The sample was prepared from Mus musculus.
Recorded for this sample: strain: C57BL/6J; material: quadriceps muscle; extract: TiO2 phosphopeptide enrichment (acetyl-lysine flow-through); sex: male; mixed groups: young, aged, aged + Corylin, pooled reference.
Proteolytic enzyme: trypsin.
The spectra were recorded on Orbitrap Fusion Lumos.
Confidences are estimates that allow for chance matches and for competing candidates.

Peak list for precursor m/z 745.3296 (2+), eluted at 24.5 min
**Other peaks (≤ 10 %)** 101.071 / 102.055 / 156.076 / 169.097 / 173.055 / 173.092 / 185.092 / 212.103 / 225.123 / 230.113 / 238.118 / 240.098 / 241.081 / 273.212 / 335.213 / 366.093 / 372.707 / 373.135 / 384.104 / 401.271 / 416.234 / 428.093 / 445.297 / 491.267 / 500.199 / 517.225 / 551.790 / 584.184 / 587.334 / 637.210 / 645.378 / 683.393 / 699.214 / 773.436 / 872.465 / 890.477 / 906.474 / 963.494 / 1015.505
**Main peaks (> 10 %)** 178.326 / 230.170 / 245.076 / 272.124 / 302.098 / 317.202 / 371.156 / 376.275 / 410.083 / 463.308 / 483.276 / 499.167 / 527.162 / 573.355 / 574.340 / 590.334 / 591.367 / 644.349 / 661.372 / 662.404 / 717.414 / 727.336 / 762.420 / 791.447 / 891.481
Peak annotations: 376.275: y1+, 463.308: y2+, 591.367: y3+, 662.404: y4+, 791.447: y5+, 906.474: y6+, 963.494: y7+, 428.093: b3+, 527.162: b4+, 584.184: b5+, 699.214: b6+, 445.297: y2-H2O+, 573.355: y3-H2O+, 574.340: y3-NH3+, 645.378: y4-NH3+, 773.436: y5-H2O+, 410.083: b3-H2O+, 499.167: a4+, 173.055: internal GD, 245.076: internal DE, 272.124: internal VGD, 302.098: internal GDE, 373.135: internal GDEA, 101.071: Imm-Q, 102.055: Imm-E, 230.170: whole tag
Candidate sequences:
#1 DC(+45.99)YVGDEAQSK(+229.16) | 0.99
Modifications: methylthio (MMTS) blocking on C2 and a TMT 6/10/11-plex tag on K11; Monoisotopic mass: 1488.6428 Da; Precursor error: +1.3 ppm; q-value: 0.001; Source protein: Beta-actin-like protein 2 (Actbl2, Q8BFZ3); Protein's organism: Mus musculus; Order not fixed by the main ion series: D1-Y3